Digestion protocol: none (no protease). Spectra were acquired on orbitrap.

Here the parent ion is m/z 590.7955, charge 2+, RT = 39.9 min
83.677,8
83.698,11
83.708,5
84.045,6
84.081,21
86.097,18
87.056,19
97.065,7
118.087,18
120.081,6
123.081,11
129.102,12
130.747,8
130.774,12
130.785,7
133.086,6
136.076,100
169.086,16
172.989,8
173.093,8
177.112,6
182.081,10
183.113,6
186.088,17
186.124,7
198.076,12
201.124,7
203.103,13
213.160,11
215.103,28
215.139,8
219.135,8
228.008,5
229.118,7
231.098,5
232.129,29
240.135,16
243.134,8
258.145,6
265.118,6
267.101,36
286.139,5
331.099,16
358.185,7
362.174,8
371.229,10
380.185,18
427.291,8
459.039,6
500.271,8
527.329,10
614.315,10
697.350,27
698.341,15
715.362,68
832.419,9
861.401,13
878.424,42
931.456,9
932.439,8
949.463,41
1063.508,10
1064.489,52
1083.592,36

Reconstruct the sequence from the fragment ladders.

Precursor record: m/z 590.7955 | charge 2+ | neutral mass 1179.576 Da.

Beginning at a proton (1.007), read the b ions from the N-terminus:
b2 258.145: +257.138 = a gap consistent with E + K, or R + T
b3 371.229: +113.084 = L/I
b4 500.271: +129.042 = E
b5 614.315: +114.044 = N
b6 715.362: +101.047 = T
b7 878.424: +163.062 = Y
b8 949.463: +71.039 = A
b9 1063.508: +114.045 = N
From: last b ion; to: whole peptide (MH+ - H2O); difference: 99.07 = V

That gives <257.138>LENTYANV; these steps do not settle the rest. I and L are not distinguished.

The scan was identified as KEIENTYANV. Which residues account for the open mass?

257.138: KE, 257.138 by calculation
The peptide's calculated mass is 1179.577 Da.

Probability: 0.99
Peak annotations: 84.045 = imm E-H2O | 84.081 = imm K-NH3 | 86.097 = imm L/I | 87.056 = imm N | 118.087 = y1 | 136.076 = imm Y | 186.088 = int AN | 215.103 = y2-NH3 | 215.139 = int EI-CO | 232.129 = y2 | 240.135 = b2-H2O | 243.134 = int EI | 258.145 = b2 | 265.118 = int TY | 286.139 = y3-NH3 | 358.185 = b6++ | 371.229 = b3 | 500.271 = b4 | 614.315 = b5 | 697.350 = b6-H2O | 698.341 = b6-NH3 | 715.362 = b6 | 861.401 = b7-NH3 | 878.424 = b7 | 931.456 = b8-H2O | 932.439 = b8-NH3 | 949.463 = b8 | 1063.508 = b9